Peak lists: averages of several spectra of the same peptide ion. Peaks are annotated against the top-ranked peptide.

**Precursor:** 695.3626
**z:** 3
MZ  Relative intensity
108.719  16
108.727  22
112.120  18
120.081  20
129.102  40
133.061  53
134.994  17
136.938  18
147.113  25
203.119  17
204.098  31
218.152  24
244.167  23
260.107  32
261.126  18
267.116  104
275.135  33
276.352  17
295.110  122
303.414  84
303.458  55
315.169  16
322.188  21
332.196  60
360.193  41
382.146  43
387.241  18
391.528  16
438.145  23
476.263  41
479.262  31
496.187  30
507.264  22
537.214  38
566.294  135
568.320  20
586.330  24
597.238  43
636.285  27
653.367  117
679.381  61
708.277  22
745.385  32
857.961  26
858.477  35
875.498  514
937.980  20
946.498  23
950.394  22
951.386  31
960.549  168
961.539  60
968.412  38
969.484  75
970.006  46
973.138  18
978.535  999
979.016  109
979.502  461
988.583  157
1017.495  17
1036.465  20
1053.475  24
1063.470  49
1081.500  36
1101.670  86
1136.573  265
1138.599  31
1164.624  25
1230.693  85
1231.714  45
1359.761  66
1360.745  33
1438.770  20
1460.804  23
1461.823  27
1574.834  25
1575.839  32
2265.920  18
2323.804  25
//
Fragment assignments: 147.11 y1 +K, 218.15 y2 +A, 332.20 y3 +N, 479.26 y4 +F, 566.29 y5 +S, 679.38 y6 +I, 875.50 y8 +PV, 988.58 y9 +L, 1101.67 y10 +L, 1230.69 y11 +E, 1359.76 y12 +E, 1460.80 y13 +T, 1574.83 y14 +N, 969.48 b17++, 129.10 y1-H2O, 315.17 y3-NH3, 275.14 y5-NH3++, 858.48 y8-NH3, 382.15 int(M[Oxidation]FS), 496.19 int(M[Oxidation]FSN), 120.08 immonium F, 1231.71 y11 iso1, 1360.75 y12 iso1, 1461.82 y13 iso1, 1575.84 y14 iso1
Suggested sequence: KM[Oxidation]FSNTEELLPVISFNAK, very high, 99%
Formula: C94H150N22O29S
Protein: Serine/threonine kinase YeaG (yeaG, P0ACY3)
Protein's organism: Escherichia coli
Order not shown by the fragments: K1-S4, P11-V12

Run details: Biological source: Escherichia coli. Fragmentation = HCD.